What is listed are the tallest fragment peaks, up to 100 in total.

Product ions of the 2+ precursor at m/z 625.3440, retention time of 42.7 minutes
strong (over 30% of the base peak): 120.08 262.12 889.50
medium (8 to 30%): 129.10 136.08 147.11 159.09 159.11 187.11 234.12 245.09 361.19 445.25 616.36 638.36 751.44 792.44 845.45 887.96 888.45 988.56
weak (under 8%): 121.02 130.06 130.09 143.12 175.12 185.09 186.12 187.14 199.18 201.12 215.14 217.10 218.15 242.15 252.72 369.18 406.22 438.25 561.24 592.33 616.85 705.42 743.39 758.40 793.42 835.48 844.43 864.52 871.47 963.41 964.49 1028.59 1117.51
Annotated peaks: 147.11 -> y1, 218.15 -> y2, 406.22 -> y4, 592.33 -> y6, 705.42 -> y7, 792.44 -> y8, 889.50 -> y9, 445.25 -> y9^2, 988.56 -> y10, 262.12 -> b2, 361.19 -> b3, 129.10 -> y1-18, 130.09 -> y1-17, 201.12 -> y2-17, 245.09 -> b2-17, 234.12 -> a2, 159.11 -> internal-SV-28, 185.09 -> internal-PS, 187.11 -> internal-SV, 120.08 -> imm. F
Interpretation: FNVPSLSVTSAK
Estimated confidence: very high
PTMs: none | Calculated monoisotopic mass: 1248.6714 Da | Share of listed intensity explained: 65% | Bonds covered: 8 of 11 | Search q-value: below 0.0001 | Source protein: Kinase suppressor of Ras A (ksr-1, G5EFD2) | Residues: 177-188 | Protein's organism: Caenorhabditis elegans | Neutral mass: 1248.673 Da | Residues whose order the peaks leave open: F1-N2, S7-V8, T9-S10

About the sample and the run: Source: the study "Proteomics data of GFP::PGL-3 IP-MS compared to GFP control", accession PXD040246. Source species: Caenorhabditis elegans. Sample conditions: material: embryos; treatment: heat stress (26 °C); extract: GFP-Trap immunoprecipitation. Cleavage enzyme: trypsin. Tandem mass spectra were obtained on Orbitrap Exploris 480 by means of HCD fragmentation.